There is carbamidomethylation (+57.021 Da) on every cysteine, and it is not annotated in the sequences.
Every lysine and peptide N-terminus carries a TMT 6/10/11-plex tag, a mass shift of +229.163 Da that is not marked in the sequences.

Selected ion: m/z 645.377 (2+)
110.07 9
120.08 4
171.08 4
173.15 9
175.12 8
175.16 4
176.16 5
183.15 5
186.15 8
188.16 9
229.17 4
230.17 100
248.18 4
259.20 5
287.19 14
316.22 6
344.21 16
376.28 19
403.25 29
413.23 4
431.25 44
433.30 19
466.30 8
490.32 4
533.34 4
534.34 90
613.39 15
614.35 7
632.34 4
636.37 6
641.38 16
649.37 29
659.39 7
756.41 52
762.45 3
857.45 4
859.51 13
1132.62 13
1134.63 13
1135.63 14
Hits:
1. GGSPLN[Deamidated]TGK	very strong, 99%
Modifications: deamidation on N6
Backbone bonds with an ion: 8 of 8
Organism: Homo sapiens
Measured neutral mass: 1288.739 Da
Residues the ladder does not order: none
Assignments: 230.17 [cleaved tag], 259.20 [a1], 287.19 [b1], 316.22 [a2], 344.21 [b2], 376.28 [y1], 403.25 [a3], 413.23 [b3-H2O], 431.25 [b3], 433.30 [y2], 534.34 [y3], 613.39 [a5], 632.34 [y4-NH3], 636.37 [prec-H2O 2+], 641.38 [b5], 649.37 [y4], 756.41 [b6], 762.45 [y5], 857.45 [b7], 859.51 [y6]

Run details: The sample was prepared from Homo sapiens. Sample conditions: run type: fraction series; material: corneal stroma tissue (surgical lenticule); clinical group: myopia; tmt channels: low myopia (3 pools) and high myopia (3 pools); fraction: fraction 5. Peptides were generated by digestion with trypsin. Acquisition details: instrument Q Exactive, fragmentation HCD.